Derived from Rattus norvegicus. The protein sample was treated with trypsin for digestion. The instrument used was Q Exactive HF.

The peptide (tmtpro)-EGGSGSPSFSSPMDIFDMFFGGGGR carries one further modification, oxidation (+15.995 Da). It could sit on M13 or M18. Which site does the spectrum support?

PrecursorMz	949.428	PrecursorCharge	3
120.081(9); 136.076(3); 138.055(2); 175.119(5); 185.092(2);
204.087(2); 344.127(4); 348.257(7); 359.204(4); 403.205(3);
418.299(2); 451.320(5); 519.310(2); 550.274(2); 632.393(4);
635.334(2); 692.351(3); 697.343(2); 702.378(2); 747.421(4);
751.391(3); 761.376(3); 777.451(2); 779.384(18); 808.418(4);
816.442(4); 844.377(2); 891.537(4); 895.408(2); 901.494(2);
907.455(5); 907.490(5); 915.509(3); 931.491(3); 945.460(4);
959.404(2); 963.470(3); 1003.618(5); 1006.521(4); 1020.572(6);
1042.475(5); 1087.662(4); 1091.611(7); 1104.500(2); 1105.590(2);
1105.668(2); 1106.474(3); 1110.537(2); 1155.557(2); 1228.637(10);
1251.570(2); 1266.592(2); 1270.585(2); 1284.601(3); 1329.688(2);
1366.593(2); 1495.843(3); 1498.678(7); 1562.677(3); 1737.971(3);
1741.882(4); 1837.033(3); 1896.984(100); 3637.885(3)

The site is M18: (tmtpro)-EGGSGSPSFSSPMDIFDM(ox)FFGGGGR. Localization to M18 is in line with y(8)+ at 844.377 and y(9)+ at 959.404; localization to M13 is not.

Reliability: 99%
Fragment matches: 175.119 [y(1)+], 403.205 [y(5)+], 550.274 [y(6)+], 697.343 [y(7)+], 844.377 [y(8)+], 959.404 [y(9)+], 1106.474 [y(10)+], 1562.677 [y(14)+], 635.334 [b(4)+], 692.351 [b(5)+], 779.384 [b(6)+], 963.470 [b(8)+], 1110.537 [b(9)+], 1284.601 [b(11)+], 895.408 [y(9)-CH4SO+], 1042.475 [y(10)-CH4SO+], 1155.557 [y(11)-CH4SO+], 1270.585 [y(12)-CH4SO+], 1498.678 [y(14)-CH4SO+], 761.376 [b(6)-H2O+], 945.460 [b(8)-H2O+], 1266.592 [b(11)-H2O+], 751.391 [a(6)+], 344.127 [int. PMD], 120.081 [imm F]